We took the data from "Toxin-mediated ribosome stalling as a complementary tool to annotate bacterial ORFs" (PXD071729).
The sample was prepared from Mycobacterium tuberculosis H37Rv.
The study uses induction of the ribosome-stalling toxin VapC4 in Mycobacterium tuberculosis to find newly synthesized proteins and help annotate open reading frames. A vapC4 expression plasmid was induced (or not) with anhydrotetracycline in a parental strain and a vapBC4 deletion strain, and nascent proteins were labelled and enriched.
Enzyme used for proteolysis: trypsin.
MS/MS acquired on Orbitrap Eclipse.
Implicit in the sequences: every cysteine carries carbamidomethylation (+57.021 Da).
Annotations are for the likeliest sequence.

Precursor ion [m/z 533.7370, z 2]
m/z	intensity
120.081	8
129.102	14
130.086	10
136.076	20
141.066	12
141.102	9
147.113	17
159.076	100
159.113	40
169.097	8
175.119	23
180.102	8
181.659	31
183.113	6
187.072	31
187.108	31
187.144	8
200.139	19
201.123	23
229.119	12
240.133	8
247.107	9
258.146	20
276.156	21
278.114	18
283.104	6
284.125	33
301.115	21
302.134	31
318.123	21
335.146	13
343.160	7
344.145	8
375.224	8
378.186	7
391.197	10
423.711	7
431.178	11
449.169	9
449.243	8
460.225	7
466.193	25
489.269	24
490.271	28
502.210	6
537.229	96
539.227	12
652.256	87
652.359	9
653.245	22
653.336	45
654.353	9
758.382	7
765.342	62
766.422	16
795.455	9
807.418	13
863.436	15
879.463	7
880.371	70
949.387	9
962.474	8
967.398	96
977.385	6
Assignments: a2 (159.113), b2-H2O (169.097), y1 (175.119), b2 (187.108), internal DL-CO (201.123), internal DL (229.119), b3-H2O (284.125), b3 (302.134), y2-NH3 (318.123), y2 (335.146), internal DLD (344.145), internal SDLD (431.178), y3-NH3 (449.169), y3 (466.193), y4 (537.229), y5 (652.256), y6 (765.342), y7 (880.371), y8-H2O (949.387), y8 (967.398)
Likeliest peptide: VSDLDAMCR
Estimated confidence: almost certain, 99%
PTMs: only the fixed ones
Elemental formula: C41H71N13O16S2
Precursor mass error: +1.1 ppm
Matched intensity: 51%
Cleavages seen: 8 of 8
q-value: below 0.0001
Protein's organism: Mycobacterium tuberculosis
Stretches of unproven order: none
Another precursor seems to contribute: DANLYNVEK (2+), giving y1 (147.113), b2 (187.072), y2 (276.156), b3 (301.115), y3 (375.224), y4 (489.269), y7 (879.463)